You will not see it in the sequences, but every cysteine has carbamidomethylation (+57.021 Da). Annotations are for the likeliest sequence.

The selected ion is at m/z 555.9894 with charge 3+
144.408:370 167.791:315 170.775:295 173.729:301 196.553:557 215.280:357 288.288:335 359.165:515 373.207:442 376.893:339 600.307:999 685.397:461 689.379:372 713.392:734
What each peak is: y3 = 373.21; b3 = 359.17; b5 = 600.31; b6 = 713.39; a6 = 685.40
Possible sequences:
* RSDIQLLSPVLAPEK, probability 0.90
Mods: none; Molecular formula: C74H128N20O23; Precursor mass error: +0.1 ppm; Backbone bonds with an ion: 4 of 14; Protein match: Fumarylacetoacetate hydrolase domain containing 2A (FAHD2A, A0A671U587); Stretches of unproven order: R1-D3, I4-Q5, L7-A12, P13-K15

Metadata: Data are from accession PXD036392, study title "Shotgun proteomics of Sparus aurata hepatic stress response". The sample comes from Sparus aurata. Sample details: material: liver; trial: net handling; time: 45 days. Proteolysis was carried out with trypsin. The spectra were recorded on Q Exactive.